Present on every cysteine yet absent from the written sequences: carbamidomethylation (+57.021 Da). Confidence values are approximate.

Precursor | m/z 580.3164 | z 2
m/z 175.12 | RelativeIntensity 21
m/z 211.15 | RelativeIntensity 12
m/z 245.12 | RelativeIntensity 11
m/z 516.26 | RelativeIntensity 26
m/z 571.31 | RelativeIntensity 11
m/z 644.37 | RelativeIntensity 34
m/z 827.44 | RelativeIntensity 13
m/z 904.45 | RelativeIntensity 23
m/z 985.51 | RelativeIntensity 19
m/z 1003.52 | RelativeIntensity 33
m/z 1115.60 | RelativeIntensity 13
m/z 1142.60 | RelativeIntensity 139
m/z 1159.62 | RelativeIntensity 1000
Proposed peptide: RVMEPLTASR - 0.90
Mods: none | Theoretical neutral mass: 1158.6179 Da | Precursor error: +0.3 ppm | Backbone bonds with an ion: 5 of 9 | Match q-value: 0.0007
Ions assigned: 1159.62 = prec, 644.37 = y6, 1003.52 = y9, 516.26 = b4, 904.45 = y8, 175.12 = y1, 985.51 = b9, 827.44 = b7, 571.31 = prec-H2O²⁺, 245.12 = y2-NH3

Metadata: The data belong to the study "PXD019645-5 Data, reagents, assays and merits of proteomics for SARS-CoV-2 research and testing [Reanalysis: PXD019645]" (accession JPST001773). The protease here was trypsin. These spectra were measured on Orbitrap Fusion Lumos.